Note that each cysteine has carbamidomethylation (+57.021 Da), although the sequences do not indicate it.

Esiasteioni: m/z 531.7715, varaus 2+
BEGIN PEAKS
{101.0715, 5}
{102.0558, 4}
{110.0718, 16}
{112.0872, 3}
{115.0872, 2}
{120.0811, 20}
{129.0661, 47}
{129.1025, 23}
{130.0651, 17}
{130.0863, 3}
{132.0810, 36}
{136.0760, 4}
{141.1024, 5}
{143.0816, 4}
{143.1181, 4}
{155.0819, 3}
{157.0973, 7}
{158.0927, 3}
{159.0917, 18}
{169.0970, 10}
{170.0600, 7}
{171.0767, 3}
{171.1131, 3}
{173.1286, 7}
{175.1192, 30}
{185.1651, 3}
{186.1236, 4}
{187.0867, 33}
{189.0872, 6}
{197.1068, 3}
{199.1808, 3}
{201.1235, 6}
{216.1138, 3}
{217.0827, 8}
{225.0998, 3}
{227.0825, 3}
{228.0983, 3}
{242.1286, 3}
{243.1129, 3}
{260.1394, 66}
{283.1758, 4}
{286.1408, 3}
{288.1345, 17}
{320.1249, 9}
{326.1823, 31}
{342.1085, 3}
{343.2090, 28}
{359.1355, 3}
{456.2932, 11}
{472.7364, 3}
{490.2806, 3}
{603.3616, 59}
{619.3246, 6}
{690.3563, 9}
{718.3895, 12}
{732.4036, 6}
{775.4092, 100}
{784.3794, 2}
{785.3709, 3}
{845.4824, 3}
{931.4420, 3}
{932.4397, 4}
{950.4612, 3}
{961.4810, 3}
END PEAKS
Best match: TWGDFLPAR
Probability correct: 99%
Modified residues: none; Chemical formula: C50H71N13O13; Mass error: -0.9 ppm; Cleavages seen: 7 of 8; Neutral mass: 1061.528 Da; Order not fixed by the main ion series: P7-A8
Peak annotations:
175.1192,y1
343.2090,y3
456.2932,y4
603.3616,y5
718.3895,y6
775.4092,y7
961.4810,y8
288.1345,b2
158.0927,y1-NH3
326.1823,y3-NH3
472.7364,y8-NH3++
260.1394,a2
141.1024,internal PA-CO
169.0970,internal PA
320.1249,internal GDF
359.1355,internal WGD
112.0872,imm(R-NH3)
120.0811,imm(F)
159.0917,imm(W)

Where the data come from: Organism: Methylomonas sp. Recorded for this sample: strain: DH-1; material: cells; medium: nitrate mineral salts medium with 20% methane. The proteins underwent trypsin digestion. Instrument = Q Exactive Plus; fragmentation = HCD.